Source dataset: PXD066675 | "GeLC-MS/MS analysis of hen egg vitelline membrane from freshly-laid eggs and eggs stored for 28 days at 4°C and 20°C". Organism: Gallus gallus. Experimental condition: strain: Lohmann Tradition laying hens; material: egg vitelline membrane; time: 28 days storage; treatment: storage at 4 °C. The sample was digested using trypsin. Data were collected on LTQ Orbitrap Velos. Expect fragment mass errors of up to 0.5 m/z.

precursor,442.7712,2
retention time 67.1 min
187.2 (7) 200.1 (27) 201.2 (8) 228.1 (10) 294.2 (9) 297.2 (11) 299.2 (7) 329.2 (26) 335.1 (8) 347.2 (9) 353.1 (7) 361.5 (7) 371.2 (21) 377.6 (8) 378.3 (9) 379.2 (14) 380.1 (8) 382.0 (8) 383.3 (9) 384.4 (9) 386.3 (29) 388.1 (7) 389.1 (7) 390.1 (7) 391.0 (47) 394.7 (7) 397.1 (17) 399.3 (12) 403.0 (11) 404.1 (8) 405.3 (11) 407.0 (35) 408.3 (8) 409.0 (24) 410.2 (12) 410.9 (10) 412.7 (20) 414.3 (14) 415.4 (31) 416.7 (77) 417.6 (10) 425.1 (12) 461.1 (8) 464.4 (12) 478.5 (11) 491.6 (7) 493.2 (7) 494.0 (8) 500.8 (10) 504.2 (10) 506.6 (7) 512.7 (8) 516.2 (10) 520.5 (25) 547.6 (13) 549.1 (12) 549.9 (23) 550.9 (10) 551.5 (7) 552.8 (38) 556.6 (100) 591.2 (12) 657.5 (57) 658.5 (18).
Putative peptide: NIHLLFK (0.85); alternatively none of these (0.15)
PTMs: none
Calculated monoisotopic mass: 883.5280 Da
Bond coverage: 4 of 6
From protein: Ovalbumin-related protein X (SERPINB14C) (OVALX, A0A8V0YAS0)
Protein's organism: Gallus gallus
Precursor neutral mass: 883.528 Da
Termini: one end was not made by the enzyme
Order not shown by the fragments: N1-I2, F6-K7
Interpreted peaks:
mz,ion
294.2,y2
407.0,y3
520.5,y4
657.5,y5
228.1,b2
591.2,b5
347.2,b3-H2O
200.1,a2
658.5,y5 13C